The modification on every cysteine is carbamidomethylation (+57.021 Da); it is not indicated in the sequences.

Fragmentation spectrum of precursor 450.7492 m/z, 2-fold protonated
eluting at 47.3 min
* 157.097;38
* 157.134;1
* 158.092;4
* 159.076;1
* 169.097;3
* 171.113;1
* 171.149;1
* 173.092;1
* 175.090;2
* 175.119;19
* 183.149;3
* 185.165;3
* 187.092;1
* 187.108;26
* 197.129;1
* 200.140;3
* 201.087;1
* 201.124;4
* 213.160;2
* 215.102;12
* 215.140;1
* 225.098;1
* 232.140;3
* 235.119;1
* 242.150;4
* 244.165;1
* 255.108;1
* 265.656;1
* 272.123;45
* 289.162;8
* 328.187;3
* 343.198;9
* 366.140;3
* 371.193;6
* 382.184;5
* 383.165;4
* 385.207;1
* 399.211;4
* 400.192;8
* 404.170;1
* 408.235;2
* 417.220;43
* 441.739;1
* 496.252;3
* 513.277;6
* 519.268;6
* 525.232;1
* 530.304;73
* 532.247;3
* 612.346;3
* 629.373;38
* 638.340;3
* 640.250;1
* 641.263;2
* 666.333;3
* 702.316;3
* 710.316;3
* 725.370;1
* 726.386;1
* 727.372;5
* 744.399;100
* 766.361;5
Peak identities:
175.12 → y(1)
289.16 → y(2)
417.22 → y(3)
530.30 → y(4)
265.66 → y(4)++
629.37 → y(5)
744.40 → y(6)
157.10 → b(2)
272.12 → b(3)
371.19 → b(4)
158.09 → y(1)-NH3
399.21 → y(3)-H2O
400.19 → y(3)-NH3
513.28 → y(4)-NH3
727.37 → y(6)-NH3
343.20 → a(4)
441.74 → precursor-H2O++
185.17 → VI-CO internal
187.11 → VD-CO internal
213.16 → VI internal
215.10 → VD internal
242.15 → IQ internal
328.19 → DVI internal
Best candidate: GVDVIQNR - 99%
PTMs: none
Precursor mass error: +1.5 ppm
Share of listed intensity explained: 84%
Backbone bonds with an ion: 6 of 7
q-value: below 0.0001
From protein: CoA-binding domain protein (SPO1153, Q5LUA2)
Position in protein: 124-131
Taxon: Ruegeria pomeroyi
Residues the ladder does not order: G1-V2

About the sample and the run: Species in the dataset: Alteromonas macleodii and Ruegeria pomeroyi DSS-3. Sample details: strain: DSS-3; material: cells; medium: acetate. Cleaved with trypsin. Instrument: Orbitrap Fusion.